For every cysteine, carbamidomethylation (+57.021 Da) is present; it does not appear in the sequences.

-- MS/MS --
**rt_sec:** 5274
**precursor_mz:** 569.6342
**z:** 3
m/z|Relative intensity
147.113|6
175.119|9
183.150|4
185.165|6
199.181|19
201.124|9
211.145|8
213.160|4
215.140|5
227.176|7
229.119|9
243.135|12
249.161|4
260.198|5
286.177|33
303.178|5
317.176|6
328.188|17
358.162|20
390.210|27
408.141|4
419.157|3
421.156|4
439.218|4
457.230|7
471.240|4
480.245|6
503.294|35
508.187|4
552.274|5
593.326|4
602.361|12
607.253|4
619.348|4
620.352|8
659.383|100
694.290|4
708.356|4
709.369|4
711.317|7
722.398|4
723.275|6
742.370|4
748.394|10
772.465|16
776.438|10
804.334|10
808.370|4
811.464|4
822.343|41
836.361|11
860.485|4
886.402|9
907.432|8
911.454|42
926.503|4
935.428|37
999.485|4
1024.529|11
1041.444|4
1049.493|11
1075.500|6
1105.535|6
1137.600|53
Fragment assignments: y1+ = 175.119, int. VL-CO = 185.165, int. LI-CO = 199.181, int. LS = 201.124, int. VL = 213.160, int. LI = 227.176, y3+ = 303.178, y4+ = 390.210, y5+ = 503.294, int. P(+15.99)YCA = 508.187, y6+ = 602.361, b5+ = 607.253, y7+ = 659.383, b6+ = 694.290, int. P(+15.99)YCASQ = 723.275, y8+ = 772.465, b7-H2O+ = 804.334, b7+ = 822.343, a8+ = 907.432, b8+ = 935.428, b10+ = 1105.535
Candidate: VP(+15.99)YCASQLIGVLSAGR
Estimated confidence: moderate, 70%
Neutral mass: 1705.881 Da

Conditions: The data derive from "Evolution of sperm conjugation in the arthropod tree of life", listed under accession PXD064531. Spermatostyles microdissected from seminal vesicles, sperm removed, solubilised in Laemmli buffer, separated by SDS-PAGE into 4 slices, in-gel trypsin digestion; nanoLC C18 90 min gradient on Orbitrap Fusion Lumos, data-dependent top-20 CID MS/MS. Conditions of this sample: organism: Cuerna striata; material: spermatostyles (pooled from several males); extract: SDS-PAGE gel slice, in-gel tryptic digest; fraction: gel slice 2. Protein digestion was performed with trypsin. Instrument of acquisition: Orbitrap Fusion Lumos.